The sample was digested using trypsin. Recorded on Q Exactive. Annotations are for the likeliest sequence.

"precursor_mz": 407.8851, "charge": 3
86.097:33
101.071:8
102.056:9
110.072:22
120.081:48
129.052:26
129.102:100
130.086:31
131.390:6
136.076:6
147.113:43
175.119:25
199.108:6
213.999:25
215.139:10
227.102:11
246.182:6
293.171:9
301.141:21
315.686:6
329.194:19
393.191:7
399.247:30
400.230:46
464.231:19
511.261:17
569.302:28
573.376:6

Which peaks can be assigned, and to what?
y1 +R at 175.119, y3 +AM(+15.99) at 393.191, y4 +A at 464.231, b2^2 +KK at 129.102, b5^2 +PEF at 315.686, y3-CH4SO at 329.194, y4-CH4SO at 400.230, Q immonium at 101.071, E immonium at 102.056, F immonium at 120.081

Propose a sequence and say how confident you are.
{"KKPEFQAAM(+15.99)R": "99%"}

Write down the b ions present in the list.
b2 and b5.

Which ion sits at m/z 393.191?
m/z 393.191 is due to y3, that is, the last 3 residues (AMR), charge 1+.

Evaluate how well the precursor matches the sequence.
A theoretical m/z of 407.8851 puts the error at -0.1 ppm.